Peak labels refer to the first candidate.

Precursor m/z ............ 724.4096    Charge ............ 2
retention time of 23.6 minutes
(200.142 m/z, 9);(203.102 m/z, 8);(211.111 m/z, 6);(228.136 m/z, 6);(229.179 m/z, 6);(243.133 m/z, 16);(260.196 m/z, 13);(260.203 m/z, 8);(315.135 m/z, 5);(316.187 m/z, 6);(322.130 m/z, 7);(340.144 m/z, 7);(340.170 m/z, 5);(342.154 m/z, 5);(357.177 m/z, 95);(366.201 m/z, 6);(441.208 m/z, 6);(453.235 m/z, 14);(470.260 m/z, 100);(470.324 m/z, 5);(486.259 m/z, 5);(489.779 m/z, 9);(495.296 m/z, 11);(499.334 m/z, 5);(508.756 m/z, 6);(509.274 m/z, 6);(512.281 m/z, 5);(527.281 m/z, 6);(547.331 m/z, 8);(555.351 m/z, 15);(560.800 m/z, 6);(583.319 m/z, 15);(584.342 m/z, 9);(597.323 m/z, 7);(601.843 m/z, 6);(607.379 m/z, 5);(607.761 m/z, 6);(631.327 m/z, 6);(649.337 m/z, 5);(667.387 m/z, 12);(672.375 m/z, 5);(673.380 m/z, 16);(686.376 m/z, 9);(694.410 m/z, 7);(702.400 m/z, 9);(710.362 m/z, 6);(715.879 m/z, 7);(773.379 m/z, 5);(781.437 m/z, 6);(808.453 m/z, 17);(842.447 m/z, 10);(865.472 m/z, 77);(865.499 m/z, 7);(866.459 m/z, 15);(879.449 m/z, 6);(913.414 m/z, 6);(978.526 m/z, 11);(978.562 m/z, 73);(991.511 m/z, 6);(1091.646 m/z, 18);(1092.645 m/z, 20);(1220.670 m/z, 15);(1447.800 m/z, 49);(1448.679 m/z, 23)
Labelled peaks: a2 = 200.142, b2-NH3 = 211.111, b2 = 228.136, int. LE = 243.133, y2 = 260.196, b3-NH3 = 340.144, b3 = 357.177, b4-NH3 = 453.235, b4 = 470.260, y9^2 = 489.779, y11-H2O^2 = 601.843, y5 = 607.379, y12^2 = 667.387, y6 = 694.410, y7 = 808.453, y8 = 865.472, y9 = 978.562, y10 = 1091.646, y10 M+1 = 1092.645, y11 = 1220.670, precursor = 1447.800
Suggested sequence: NLEIIGNSIAYLK
Assignment confidence: 0.75
Close rivals: NLEIIGNSISFLK (confidence 0.15)
Observed mass: 1446.805 Da

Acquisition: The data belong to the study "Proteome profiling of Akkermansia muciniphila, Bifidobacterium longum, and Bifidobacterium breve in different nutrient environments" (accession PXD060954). Source species: Akkermansia muciniphila ATCC BAA-835. Sample conditions: strain: ATCC BAA-835; treatment: monoculture; medium: BHI base medium; material: cell pellet; time: 24 h. The digest was prepared with trypsin. Instrument for these spectra: timsTOF Pro.